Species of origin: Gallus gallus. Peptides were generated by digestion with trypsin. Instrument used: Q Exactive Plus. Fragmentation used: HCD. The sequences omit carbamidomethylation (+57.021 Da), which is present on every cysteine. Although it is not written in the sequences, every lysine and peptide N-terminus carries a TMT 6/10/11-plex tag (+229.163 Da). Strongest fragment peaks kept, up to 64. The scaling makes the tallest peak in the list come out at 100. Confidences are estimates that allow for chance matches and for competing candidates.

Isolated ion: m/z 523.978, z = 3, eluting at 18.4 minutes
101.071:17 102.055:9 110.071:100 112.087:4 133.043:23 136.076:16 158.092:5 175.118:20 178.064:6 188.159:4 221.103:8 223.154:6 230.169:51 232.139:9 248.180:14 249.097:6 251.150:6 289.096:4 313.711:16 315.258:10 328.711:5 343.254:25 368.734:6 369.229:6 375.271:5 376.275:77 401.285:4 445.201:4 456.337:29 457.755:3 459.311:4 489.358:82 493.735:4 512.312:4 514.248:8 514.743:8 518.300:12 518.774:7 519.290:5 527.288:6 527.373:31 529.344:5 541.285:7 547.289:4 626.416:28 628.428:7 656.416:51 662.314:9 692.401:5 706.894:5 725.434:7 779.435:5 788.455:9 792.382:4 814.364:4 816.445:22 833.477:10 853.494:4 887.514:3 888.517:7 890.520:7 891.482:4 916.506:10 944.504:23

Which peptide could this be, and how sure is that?
* LIAECQHLK	99%

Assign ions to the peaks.
101.071 → imm(Q)
102.055 → imm(E)
110.071 → imm(H)
133.043 → imm(C(cam))
223.154 → int(HL-CO)
230.169 → cleaved tag
251.150 → int(HL)
289.096 → int(CQ)
313.711 → y3^2
315.258 → a1
343.254 → b1
369.229 → y4-NH3^2
376.275 → y1
456.337 → b2
457.755 → y5^2
489.358 → y2
518.300 → p-NH3^3
527.373 → b3
541.285 → b7^2
626.416 → y3
656.416 → b4
788.455 → a5
816.445 → b5
916.506 → a6
944.504 → b6

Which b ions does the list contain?
b1, b2, b3, b4, b5, b6 and b7.

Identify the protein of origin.
non-specific serine/threonine protein kinase (SIK3, A0A8V1A7E9), residues 303 to 311.

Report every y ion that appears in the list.
y1, y2, y3 and y5.

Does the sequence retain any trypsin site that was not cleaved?
None.